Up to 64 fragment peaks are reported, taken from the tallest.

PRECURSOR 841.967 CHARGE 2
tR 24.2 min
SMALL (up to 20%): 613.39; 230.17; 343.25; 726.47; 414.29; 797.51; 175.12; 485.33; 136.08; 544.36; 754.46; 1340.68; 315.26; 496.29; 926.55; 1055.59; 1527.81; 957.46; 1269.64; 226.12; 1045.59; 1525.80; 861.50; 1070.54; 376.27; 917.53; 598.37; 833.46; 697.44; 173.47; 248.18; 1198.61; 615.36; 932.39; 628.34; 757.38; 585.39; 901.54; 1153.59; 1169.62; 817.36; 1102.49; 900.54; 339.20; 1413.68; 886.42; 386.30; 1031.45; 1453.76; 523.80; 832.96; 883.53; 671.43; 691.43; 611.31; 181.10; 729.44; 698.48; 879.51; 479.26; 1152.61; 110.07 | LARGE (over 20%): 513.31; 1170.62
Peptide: (tmt)-LAAQLAEEDPQLR (0.99)
Modified residues: a TMT 6/10/11-plex tag on the N-terminus
Calculated mass: 1681.9202 Da
Backbone bonds with an ion: 10 of 12
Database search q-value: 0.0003
Observed mass: 1681.919 Da
Order not shown by the fragments: P10-L12
Annotation:
m/z 175.12: y1
m/z 226.12: internal PQ
m/z 230.17: intact tag
m/z 315.26: a1
m/z 339.20: internal PQL
m/z 343.25: b1
m/z 386.30: a2
m/z 414.29: b2
m/z 485.33: b3
m/z 496.29: y4-NH3
m/z 513.31: y4
m/z 585.39: a4
m/z 611.31: y5-NH3
m/z 613.39: b4
m/z 628.34: y5
m/z 726.47: b5
m/z 757.38: y6
m/z 797.51: b6
m/z 832.96: precursor-H2O 2+
m/z 833.46: precursor-NH3 2+
m/z 886.42: y7
m/z 926.55: b7
m/z 957.46: y8
m/z 1055.59: b8
m/z 1070.54: y9
m/z 1152.61: b9-H2O
m/z 1153.59: b9-NH3
m/z 1170.62: b9
m/z 1198.61: y10
m/z 1269.64: y11
m/z 1340.68: y12

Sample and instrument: Origin (species): Thermochaetoides thermophila. The peptides come from proteins digested with trypsin. Note that the data were acquired on Q Exactive Plus with HCD fragmentation.